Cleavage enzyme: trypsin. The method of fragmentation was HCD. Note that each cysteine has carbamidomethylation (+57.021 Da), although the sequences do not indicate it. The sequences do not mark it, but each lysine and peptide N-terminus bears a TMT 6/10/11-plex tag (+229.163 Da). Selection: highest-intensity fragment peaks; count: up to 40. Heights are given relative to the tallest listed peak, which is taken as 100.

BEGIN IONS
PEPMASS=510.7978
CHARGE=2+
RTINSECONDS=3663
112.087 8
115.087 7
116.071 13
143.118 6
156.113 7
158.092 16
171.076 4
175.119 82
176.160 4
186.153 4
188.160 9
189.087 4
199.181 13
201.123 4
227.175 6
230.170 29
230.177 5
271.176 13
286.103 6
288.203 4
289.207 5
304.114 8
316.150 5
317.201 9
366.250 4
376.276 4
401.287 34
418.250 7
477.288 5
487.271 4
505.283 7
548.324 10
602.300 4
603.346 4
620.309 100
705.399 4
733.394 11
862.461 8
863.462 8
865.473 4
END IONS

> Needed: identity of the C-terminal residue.
Arginine, i.e. R.

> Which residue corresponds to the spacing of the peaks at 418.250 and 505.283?
That is a gap of 87.033, so it matches serine (S) (residue mass 87.032).

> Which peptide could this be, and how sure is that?
STSDLIR (0.95)

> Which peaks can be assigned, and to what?
175.119 y1, 288.203 y2, 401.287 y3, 603.346 y5, 317.201 b1, 418.250 b2, 505.283 b3, 620.309 b4, 733.394 b5, 158.092 y1-NH3, 271.176 y2-NH3, 487.271 b3-H2O, 602.300 b4-H2O, 289.207 a1, 477.288 a3, 705.399 a5, 171.076 int. TS-H2O, 189.087 int. TS, 199.181 int. LI-CO, 227.175 int. LI, 286.103 int. TSD-H2O, 304.114 int. TSD, 316.150 int. SDL, 112.087 immonium R-NH3, 230.170 intact tag

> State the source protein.
Supporter of activation of yellow protein (e(y)3, Q9VWF2), residues 1494 to 1500; number of other genes with the same peptide: 1.